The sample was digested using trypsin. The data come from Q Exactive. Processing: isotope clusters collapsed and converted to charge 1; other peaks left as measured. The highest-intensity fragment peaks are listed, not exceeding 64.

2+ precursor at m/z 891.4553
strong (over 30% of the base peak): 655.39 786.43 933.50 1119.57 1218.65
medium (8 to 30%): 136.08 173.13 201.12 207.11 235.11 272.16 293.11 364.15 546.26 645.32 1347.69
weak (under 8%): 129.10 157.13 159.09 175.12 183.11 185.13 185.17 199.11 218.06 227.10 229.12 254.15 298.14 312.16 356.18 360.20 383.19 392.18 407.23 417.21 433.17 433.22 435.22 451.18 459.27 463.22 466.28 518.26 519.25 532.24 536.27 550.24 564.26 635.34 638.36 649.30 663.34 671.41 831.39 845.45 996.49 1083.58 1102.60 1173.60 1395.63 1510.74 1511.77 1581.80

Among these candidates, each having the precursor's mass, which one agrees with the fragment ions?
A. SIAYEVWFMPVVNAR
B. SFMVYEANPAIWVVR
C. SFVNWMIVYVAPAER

A
Matching b and y ions: 16 for A, 2 for B and 2 for C.

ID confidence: high
Ion assignments:
- 1119.57: y9
- 933.50: y8
- 655.39: y6
- 786.43: y7
- 1218.65: y10
- 272.16: b3
- 1347.69: y11
- 201.12: b2
- 136.08: Imm-Y
- 173.13: a2
- 293.11: int(YE)
- 364.15: int(AYE)
- 546.26: b5-H2O
- 235.11: int(AY)
- 207.11: int(AY-CO)
- 645.32: b6-H2O
- 417.21: b4-H2O
- 564.26: b5
- 175.12: y1
- 392.18: int(YEV)
- 435.22: b4
- 463.22: int(AYEV)
- 159.09: Imm-W
- 360.20: y3
- 638.36: y6-NH3
- 1581.80: y13
- 254.15: b3-H2O
- 459.27: y4
- 536.27: a5
- 229.12: int(EV)
- 407.23: a4
- 185.13: int(IA)
- 183.11: b2-H2O
- 1510.74: y12
- 663.34: b6
- 157.13: int(IA-CO)
- 635.34: a6
- 831.39: b7-H2O
- 433.22: int(VWF)